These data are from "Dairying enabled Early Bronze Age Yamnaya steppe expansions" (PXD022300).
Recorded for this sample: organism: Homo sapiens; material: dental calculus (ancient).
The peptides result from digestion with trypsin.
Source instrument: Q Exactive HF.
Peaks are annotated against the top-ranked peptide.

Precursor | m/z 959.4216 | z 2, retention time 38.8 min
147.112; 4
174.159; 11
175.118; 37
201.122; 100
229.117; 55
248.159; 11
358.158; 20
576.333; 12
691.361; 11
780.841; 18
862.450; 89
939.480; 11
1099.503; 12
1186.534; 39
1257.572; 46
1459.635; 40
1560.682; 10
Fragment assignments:
y1 147.11
y2 248.16
y5 576.33
y6 691.36
y8 939.48
y9 1099.50
y10 1186.53
y11 1257.57
y13 1459.64
y14 1560.68
y14²⁺ 780.84
b2 229.12
b3 358.16
a2 201.12
First choice: DIETDSASC(+57.02)TFDSQLTK (confidence 0.99)
Modified residues: carbamidomethylation on C9
Calculated mass: 1916.8310 Da
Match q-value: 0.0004
Measured neutral mass: 1916.829 Da
Order not shown by the fragments: D1-I2, D5-S6, T10-F11, S13-L15